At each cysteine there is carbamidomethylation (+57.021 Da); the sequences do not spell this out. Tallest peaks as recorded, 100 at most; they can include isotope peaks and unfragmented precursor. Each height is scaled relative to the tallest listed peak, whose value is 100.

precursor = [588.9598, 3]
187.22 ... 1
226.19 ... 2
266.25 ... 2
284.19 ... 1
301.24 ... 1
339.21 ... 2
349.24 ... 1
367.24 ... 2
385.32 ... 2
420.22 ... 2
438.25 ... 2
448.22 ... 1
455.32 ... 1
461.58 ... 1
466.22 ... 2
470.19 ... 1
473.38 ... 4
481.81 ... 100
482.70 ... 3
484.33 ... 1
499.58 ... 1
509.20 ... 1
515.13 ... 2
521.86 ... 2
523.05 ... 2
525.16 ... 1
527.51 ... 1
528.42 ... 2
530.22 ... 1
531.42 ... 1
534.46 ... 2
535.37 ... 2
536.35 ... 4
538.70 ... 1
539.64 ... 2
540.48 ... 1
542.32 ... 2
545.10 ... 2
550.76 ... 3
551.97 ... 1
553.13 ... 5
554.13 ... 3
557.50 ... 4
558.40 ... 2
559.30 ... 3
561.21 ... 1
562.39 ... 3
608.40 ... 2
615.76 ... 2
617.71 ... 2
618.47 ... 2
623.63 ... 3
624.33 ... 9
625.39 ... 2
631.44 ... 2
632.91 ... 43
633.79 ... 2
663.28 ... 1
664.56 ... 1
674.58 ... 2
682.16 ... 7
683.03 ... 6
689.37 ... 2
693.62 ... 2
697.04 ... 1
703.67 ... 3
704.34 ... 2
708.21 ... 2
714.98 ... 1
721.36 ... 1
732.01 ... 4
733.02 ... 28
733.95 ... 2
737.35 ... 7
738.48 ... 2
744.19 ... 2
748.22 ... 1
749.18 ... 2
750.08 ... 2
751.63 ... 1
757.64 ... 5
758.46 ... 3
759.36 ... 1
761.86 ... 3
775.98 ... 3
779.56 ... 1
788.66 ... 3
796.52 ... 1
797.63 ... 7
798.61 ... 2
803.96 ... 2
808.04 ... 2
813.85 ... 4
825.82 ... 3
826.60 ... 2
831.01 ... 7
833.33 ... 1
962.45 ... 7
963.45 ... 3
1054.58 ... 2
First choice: NGETVPIDEQFDK[Label:13C(6)15N(2)]EK[Label:13C(6)15N(2)] (secure)
Mods: a heavy SILAC label on K13 and a heavy SILAC label on K15
Molecular formula: C63[13C]12H117N15[15N]4O29
Precursor error: +1.5 ppm
Explained intensity: 19%
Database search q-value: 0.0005
Protein: Kinesin-1 heavy chain (KIF5B, P33176)
Organism: Homo sapiens
Order taken from the database: G2-E3, T4-V5, P6-F11, D12-K15
Peaks accounted for: 266.25 y2-H2O, 535.37 y4, 632.91 y10(2+), 733.02 y12(2+), 825.82 y14(2+)

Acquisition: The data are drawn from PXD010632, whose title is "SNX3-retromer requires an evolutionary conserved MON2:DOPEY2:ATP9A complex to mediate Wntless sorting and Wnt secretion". The sample originates from Homo sapiens. Experimental condition: strain: RPE-1; material: cell lysate; extract: GFP nanotrap immunoprecipitation; silac channels: GFP (light), GFP-SNX3 (medium), GFP-SNX12 (heavy). Digestion was done with trypsin. MS/MS on LTQ Orbitrap Velos, fragmentation by CID. Fragments were measured at unit resolution, so match them within 0.5 m/z.